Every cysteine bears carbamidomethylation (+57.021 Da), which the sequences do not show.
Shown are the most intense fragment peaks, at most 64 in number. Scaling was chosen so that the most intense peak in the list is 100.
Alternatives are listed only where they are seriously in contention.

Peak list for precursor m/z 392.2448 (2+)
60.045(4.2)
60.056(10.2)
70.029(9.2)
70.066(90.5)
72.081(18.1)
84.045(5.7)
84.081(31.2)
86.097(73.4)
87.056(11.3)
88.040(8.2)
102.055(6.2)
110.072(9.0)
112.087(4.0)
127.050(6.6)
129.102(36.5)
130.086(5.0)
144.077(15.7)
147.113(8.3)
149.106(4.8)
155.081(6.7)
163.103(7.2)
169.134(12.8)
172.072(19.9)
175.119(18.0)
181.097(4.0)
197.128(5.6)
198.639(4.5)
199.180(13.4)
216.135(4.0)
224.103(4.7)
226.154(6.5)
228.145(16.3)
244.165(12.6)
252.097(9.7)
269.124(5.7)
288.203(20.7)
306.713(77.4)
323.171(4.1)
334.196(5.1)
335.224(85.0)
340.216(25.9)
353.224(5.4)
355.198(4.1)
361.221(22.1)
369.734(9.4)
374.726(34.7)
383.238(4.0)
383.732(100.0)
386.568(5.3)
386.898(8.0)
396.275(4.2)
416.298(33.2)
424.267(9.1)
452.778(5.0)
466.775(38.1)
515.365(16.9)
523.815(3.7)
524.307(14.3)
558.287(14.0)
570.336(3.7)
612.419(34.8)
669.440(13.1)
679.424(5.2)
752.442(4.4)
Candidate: NGPVKLR, probability 99%
Error: -1.6 ppm; Matched intensity: 63%; Backbone bonds with an ion: 6 of 6; Protein: E3 ubiquitin-protein ligase SMURF2 (SMURF2, Q9HAU4); Position in protein: 9-15; Organism: Homo sapiens; Measured neutral mass: 782.475 Da
Interpreted peaks:
175.119	y1
288.203	y2
416.298	y3
515.365	y4
612.419	y5
306.713	y5^2+
669.440	y6
335.224	y6^2+
172.072	b2
269.124	b3
252.097	b3-NH3
87.056	a1
144.077	a2
383.238	precursor-H2O^2+
383.732	precursor-NH3^2+
155.081	int(GP)
169.134	int(PV-CO)
197.128	int(PV)
70.066	immonium P
72.081	immonium V
84.081	immonium K-NH3
86.097	immonium L/I
112.087	immonium R-NH3

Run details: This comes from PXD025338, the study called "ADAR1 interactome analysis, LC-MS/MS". Sample origin: Homo sapiens. Sample details: strain: HEK-293T; material: cells. The protein sample was treated with trypsin for digestion. Fragmentation: HCD; instrument: Q Exactive.